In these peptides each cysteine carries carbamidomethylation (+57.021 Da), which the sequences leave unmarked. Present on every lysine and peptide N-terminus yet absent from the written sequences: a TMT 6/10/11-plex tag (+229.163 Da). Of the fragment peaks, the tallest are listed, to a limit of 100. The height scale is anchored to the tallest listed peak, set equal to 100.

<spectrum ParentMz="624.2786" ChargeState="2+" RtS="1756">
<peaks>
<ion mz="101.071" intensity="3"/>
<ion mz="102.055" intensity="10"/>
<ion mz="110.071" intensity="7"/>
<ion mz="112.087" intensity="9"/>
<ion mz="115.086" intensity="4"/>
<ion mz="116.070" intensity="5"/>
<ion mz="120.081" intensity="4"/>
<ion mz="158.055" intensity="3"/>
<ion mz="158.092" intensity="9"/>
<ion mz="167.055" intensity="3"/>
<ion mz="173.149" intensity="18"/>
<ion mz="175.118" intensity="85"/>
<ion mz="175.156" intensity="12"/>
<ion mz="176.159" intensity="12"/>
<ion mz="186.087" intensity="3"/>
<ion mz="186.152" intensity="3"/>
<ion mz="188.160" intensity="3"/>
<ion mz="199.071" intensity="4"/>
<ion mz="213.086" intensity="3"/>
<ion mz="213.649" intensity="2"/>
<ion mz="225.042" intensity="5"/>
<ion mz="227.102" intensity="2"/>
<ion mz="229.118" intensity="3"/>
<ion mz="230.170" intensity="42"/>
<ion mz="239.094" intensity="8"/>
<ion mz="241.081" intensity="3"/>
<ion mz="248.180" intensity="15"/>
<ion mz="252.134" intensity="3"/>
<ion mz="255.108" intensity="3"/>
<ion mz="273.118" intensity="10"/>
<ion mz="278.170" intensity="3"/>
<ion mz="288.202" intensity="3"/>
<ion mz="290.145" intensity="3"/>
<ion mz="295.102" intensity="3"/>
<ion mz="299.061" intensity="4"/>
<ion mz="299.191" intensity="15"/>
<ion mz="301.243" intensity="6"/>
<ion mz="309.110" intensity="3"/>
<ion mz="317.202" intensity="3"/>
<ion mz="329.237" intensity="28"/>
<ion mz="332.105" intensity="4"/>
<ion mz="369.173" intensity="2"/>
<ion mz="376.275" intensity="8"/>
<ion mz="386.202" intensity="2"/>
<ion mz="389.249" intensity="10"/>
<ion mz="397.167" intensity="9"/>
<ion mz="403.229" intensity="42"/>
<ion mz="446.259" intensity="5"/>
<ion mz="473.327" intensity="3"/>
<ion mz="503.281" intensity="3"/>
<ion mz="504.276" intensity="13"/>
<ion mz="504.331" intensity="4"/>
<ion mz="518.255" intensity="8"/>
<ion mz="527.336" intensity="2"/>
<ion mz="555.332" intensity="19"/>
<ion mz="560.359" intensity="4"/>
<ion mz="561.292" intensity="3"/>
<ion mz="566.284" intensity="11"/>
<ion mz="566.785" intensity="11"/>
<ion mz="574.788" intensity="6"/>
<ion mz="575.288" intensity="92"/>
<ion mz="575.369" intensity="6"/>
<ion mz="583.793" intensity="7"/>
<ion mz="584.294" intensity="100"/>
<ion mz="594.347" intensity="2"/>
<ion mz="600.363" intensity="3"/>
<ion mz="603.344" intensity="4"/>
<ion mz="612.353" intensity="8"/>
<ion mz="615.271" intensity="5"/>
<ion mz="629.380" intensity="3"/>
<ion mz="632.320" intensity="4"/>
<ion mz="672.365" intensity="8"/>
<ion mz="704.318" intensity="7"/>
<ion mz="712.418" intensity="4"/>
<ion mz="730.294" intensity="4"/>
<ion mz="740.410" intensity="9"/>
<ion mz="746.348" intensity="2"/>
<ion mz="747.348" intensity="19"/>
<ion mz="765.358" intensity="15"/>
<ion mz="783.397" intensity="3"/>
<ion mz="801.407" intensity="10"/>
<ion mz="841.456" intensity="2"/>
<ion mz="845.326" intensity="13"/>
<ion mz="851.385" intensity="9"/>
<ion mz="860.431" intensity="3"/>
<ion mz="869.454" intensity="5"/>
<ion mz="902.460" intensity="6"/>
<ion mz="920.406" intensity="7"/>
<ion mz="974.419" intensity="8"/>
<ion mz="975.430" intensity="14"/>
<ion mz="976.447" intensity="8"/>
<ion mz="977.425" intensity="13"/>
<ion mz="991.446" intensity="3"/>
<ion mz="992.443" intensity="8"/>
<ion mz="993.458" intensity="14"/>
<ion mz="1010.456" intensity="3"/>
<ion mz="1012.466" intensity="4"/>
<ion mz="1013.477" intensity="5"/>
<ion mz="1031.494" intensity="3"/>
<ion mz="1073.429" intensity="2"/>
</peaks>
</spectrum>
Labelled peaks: 175.118 = y1 +R, 290.145 = y2 +D, 403.229 = y3 +L, 518.255 = y4 +D, 704.318 = y6 +GE, 851.385 = y7 +F, 397.167 = b1 +S(ph), 730.294 = b4 +FGE, 845.326 = b5 +D, 1073.429 = b7 +LD, 158.092 = y1-17, 273.118 = y2-17, 386.202 = y3-17, 446.259 = b2-98, 503.281 = b3-98, 632.320 = b4-98, 747.348 = b5-98, 860.431 = b6-98, 369.173 = a1, 575.288 = precursor-98^2+, 615.271 = precursor-18^2+, 102.055 = immonium E, 112.087 = immonium R-17, 120.081 = immonium F, 230.170 = whole tag
Proposed sequence: S(ph)FGEDLDR (confidence 99%)
Mods: phosphorylation on S1 | Chemical formula: C47[13C]4H80N12[15N]O21P | Intensity explained: 41% | Backbone bonds with an ion: 6 of 7 | From protein: Rho guanine nucleotide exchange factor 17 isoform X1 (arhgef17, A0AC58HW97) | Protein positions: 31-38 | Species: Danio rerio | Order not shown by the fragments: G3-E4

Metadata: The sample analysed here came from Danio rerio. Sample details: material: liver; extract: IMAC phosphopeptide enrichment; tmt mix: wild type and elovl6 knockout livers. Digested with trypsin. These are HCD spectra acquired on Q Exactive Plus.